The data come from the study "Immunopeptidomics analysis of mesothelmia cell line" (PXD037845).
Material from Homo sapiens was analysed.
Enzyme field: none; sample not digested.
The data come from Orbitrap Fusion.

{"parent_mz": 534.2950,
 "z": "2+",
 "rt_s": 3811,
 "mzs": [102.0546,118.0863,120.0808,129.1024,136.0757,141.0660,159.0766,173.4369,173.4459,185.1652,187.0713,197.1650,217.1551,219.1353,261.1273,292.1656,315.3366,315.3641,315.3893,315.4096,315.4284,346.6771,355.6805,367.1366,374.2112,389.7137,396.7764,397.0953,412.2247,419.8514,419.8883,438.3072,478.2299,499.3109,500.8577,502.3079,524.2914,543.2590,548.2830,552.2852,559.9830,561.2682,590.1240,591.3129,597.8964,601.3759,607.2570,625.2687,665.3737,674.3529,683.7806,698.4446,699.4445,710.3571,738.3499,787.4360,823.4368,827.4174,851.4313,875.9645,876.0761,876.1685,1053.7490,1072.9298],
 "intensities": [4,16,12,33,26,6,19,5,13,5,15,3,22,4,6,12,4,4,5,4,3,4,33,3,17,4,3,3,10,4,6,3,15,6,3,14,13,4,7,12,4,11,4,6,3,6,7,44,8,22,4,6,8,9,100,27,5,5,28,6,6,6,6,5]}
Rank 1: GEYKM(+15.99)ILVV (99%)
Modifications: oxidation on M5 | Calculated monoisotopic mass: 1066.5733 Da | Error: +2.0 ppm | Share of listed intensity explained: 60% | Cleavages seen: 6 of 8 | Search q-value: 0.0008 | Protein match: Peptidyl-tRNA hydrolase 2, mitochondrial (PTRH2, Q9Y3E5) | Taxon: Homo sapiens
Explained peaks:
m/z 102.0546: immonium E
m/z 118.0863: y1
m/z 136.0757: immonium Y
m/z 159.0766: a2
m/z 187.0713: b2
m/z 217.1551: y2
m/z 261.1273: int(M(+15.99)I)
m/z 292.1656: int(YK)
m/z 374.2112: int(M(+15.99)IL)
m/z 478.2299: b4
m/z 502.3079: int(KM(+15.99)IL)
m/z 552.2852: int(YKM(+15.99)I)
m/z 561.2682: b5-64
m/z 607.2570: b5-18
m/z 625.2687: b5
m/z 674.3529: b6-64
m/z 710.3571: a6
m/z 738.3499: b6
m/z 787.4360: b7-64
m/z 823.4368: a7
m/z 851.4313: b7